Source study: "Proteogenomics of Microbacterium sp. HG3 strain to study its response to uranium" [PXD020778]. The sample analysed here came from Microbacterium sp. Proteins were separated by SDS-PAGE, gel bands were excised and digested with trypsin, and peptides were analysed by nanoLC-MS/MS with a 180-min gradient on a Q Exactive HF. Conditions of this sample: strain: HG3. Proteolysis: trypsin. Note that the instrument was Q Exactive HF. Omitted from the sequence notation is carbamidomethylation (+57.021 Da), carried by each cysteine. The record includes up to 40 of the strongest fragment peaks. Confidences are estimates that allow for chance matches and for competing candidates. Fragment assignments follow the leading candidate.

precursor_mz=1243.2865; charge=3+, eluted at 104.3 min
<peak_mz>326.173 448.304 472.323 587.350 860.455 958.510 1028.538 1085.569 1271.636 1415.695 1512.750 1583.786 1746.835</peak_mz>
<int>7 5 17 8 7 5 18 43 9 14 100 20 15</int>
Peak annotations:
ion	m/z
y4	472.323
y5	587.350
y8	860.455
y10	1028.538
y11	1085.569
y12	1271.636
y14	1415.695
y15	1512.750
y16	1583.786
y17	1746.835
b8	958.510
int. LDP	326.173
Sequences that fit:
- ILDPVEKYWAAQGGPVEQYAPGSWGPASADDLLAR (confidence 90%)
Modified residues: none | Chemical formula: C170H251N43O52 | Calculated mass: 3726.8318 Da | Matched intensity: 98% | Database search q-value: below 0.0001 | Neutral mass: 3726.838 Da | Order not shown by the fragments: I1-Y8, W9-Q18, G22-S23, P26-A27, S28-D30, L32-R35